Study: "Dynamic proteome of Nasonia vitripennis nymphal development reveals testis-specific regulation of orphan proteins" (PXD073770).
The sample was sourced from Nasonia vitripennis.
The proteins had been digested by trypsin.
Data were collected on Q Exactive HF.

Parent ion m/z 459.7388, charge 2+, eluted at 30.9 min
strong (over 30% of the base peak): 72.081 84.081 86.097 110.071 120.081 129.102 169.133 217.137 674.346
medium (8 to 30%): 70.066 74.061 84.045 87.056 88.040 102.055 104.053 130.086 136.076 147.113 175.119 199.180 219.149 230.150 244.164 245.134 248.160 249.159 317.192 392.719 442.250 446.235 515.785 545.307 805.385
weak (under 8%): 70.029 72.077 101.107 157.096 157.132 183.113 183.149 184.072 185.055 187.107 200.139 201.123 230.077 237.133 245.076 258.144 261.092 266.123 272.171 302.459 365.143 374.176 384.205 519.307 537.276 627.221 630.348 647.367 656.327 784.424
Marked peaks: 72.081 -> immonium V; 84.045 -> immonium E-H2O; 86.097 -> immonium L/I; 102.055 -> immonium E; 104.053 -> immonium M; 175.119 -> y1; 217.137 -> a2; 245.134 -> b2; 317.192 -> y3; 374.176 -> b3; 446.235 -> y4; 545.307 -> y5; 656.327 -> y6-H2O; 674.346 -> y6; 805.385 -> y7
Rank 1: LMEVEAAR
Assignment confidence: confident
Mods: none
Elemental formula: C38H67N11O13S
Precursor error: -1.1 ppm
Matched intensity: 38%
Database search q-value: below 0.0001
Residues whose order the peaks leave open: none